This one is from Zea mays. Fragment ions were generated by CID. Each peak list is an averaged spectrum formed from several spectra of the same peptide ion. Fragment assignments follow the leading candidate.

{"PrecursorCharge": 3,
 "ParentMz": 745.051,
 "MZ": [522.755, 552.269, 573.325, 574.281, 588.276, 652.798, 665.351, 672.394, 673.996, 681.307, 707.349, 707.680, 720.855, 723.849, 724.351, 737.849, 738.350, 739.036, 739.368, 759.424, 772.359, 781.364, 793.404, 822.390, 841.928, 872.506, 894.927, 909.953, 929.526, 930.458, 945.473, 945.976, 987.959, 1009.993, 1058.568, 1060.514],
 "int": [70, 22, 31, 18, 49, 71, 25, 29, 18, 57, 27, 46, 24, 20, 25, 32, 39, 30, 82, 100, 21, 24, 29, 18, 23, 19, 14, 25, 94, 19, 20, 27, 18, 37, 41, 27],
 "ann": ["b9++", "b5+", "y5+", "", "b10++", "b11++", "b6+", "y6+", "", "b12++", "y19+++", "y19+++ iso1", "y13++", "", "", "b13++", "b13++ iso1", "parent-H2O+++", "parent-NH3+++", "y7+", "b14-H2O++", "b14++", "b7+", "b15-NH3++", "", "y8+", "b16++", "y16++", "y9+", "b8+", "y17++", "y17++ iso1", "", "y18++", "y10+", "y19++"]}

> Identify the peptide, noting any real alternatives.
ITEAHIQHNMEGLSVQNALK (confident, 99%)